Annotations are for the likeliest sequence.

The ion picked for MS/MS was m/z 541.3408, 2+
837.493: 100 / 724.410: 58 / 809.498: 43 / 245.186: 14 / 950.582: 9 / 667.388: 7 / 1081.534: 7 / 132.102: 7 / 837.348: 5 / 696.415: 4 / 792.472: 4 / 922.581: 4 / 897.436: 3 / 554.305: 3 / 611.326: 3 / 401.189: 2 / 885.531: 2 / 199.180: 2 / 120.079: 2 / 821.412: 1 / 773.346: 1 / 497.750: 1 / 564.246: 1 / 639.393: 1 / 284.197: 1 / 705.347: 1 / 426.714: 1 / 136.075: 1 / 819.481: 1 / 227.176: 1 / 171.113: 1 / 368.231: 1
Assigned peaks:
132.102,y1
171.113,internal-LG
227.176,y2-H2O
245.186,y2
284.197,internal-LGL
554.305,b6
639.393,a7
667.388,b7
696.415,a8
724.410,b8
809.498,a9
819.481,b9-H2O
837.493,b9
922.581,a10
950.582,b10
Best candidate: GPRTAALGLLL (confidence 99%)
Modified residues: none | Elemental formula: C49H88N14O13 | Precursor error: +1.4 ppm | Backbone bonds with an ion: 5 of 10 | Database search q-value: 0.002 | Organism: Homo sapiens | Order taken from the database: G1-A6

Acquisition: Origin (species): Homo sapiens. Recorded for this sample: strain: C1R.B*07:02; material: B-lymphoblastoid cells; genotype: transfected with HLA-B*07:02; treatment: uninfected; extract: HLA class I peptides immunopurified with W6/32 antibody; fraction: pool 4. Was there a digestion step? No, the peptides were measured without protease treatment. Mass spectrometer: Q Exactive.